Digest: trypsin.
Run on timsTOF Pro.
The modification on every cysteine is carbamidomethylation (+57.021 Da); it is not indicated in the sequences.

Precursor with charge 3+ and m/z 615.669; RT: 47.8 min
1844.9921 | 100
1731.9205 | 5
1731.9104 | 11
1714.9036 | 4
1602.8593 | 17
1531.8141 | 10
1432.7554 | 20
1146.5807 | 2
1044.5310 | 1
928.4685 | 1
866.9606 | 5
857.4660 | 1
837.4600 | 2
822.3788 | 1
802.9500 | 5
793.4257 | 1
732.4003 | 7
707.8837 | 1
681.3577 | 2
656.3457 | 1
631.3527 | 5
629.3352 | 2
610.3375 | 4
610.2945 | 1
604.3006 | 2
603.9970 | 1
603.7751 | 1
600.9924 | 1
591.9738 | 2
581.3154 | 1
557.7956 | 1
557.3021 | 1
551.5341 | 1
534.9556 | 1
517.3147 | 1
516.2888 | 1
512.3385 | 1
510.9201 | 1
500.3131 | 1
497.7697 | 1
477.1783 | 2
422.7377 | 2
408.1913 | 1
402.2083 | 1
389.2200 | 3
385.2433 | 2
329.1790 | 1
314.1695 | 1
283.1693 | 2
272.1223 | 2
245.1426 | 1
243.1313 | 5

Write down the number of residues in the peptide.
Its length is 16 residues.

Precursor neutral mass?
Computed: 1843.985 Da. Method: (m/z − 1.00728) × 3.

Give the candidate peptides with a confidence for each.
{"LEAVASKDWLTNKVDR": "confident"}

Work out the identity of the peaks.
b2 at 243.1313 | b3 at 314.1695 | y3 at 389.2200 | y8²⁺ at 516.2888 | y4 at 517.3147 | y14³⁺ at 534.9556 | b10²⁺ at 557.3021 | y10-NH3²⁺ at 629.3352 | y5 at 631.3527 | b12-NH3²⁺ at 656.3457 | y11²⁺ at 681.3577 | y12-H2O²⁺ at 707.8837 | y6 at 732.4003 | y14-NH3²⁺ at 793.4257 | y15-H2O²⁺ at 857.4660 | y9 at 1146.5807 | y12 at 1432.7554 | y13 at 1531.8141 | y14 at 1602.8593 | y15-NH3 at 1714.9036 | y15 at 1731.9104 | p at 1844.9921